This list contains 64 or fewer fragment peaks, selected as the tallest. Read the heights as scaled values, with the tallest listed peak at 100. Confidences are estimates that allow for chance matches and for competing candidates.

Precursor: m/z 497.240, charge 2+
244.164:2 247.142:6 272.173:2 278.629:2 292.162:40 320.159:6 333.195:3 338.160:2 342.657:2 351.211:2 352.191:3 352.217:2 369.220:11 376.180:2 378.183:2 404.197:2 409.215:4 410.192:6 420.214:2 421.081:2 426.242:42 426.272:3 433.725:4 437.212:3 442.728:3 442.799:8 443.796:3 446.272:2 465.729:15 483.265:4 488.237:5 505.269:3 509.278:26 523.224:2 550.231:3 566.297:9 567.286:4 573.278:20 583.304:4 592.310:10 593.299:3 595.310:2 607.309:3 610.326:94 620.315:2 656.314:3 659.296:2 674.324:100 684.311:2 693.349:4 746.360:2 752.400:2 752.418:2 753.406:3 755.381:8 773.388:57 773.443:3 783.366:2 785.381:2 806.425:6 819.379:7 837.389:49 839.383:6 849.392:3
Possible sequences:
  (+57.02)-VYTM(+15.99)GPPR [85%]
PTMs: carbamidomethylation on the N-terminus and oxidation on M4
Formula: C43H68N12O13S
Calculated mass: 992.4750 Da
Intensity explained: 75%
Bond coverage: 7 of 7
Precursor neutral mass: 992.465 Da
Residues the ladder does not order: none
Peak labels:
272.173	y2
278.629	y5-NH3++
292.162	a2
320.159	b2
351.211	y3-H2O
352.191	y3-NH3
369.220	y3
409.215	y4-NH3
410.192	y7-H2O++
426.242	y4
488.237	prec-H2O++
509.278	y5-CH4SO
550.231	b4-H2O
573.278	y5
610.326	y6-CH4SO
656.314	y6-H2O
674.324	y6
773.388	y7-CH4SO
819.379	b7
837.389	y7

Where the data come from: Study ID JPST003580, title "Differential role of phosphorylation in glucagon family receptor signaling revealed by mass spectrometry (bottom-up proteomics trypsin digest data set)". The sample originates from Homo sapiens. Conditions of this sample: strain: FreeStyle 293-F; material: cells; treatment: vehicle (DMSO); time: 10 min. Enzyme: trypsin.